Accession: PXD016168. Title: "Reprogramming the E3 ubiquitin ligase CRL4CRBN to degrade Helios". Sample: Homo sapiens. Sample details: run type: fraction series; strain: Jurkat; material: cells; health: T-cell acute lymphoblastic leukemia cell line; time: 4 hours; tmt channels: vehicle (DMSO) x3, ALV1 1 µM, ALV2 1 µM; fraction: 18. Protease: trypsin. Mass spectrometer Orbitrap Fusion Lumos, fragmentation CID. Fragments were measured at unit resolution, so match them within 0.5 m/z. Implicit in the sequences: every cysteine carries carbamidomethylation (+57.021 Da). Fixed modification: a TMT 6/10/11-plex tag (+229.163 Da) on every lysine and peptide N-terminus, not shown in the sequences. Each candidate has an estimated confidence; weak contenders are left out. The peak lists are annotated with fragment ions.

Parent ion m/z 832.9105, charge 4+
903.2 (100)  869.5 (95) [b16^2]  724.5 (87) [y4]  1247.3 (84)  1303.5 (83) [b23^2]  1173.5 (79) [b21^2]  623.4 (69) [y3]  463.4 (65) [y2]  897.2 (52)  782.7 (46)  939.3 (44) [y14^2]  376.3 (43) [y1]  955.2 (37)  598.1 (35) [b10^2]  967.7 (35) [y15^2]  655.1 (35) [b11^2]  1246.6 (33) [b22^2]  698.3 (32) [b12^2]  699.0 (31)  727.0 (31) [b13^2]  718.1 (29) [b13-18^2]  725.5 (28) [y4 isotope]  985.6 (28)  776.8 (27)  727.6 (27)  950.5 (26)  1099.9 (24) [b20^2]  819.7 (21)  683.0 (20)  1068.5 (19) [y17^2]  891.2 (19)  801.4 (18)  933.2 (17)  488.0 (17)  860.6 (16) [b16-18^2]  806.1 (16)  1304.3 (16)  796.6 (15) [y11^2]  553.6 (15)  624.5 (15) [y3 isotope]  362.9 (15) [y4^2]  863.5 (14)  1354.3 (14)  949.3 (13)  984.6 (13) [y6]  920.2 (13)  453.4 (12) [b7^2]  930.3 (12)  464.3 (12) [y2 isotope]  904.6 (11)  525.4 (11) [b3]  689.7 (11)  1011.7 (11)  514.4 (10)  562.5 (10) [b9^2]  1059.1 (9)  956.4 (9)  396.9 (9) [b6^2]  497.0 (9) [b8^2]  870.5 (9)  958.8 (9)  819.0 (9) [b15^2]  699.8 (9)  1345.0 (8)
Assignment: HSAPGLLSMANSGPSTN(deam)GCQFFITCSK
Reliability: 80%
Could also be: HSAPGLLSMANSGPSTNGCQ(deam)FFITCSK 10%
Neutral mass: 3327.613 Da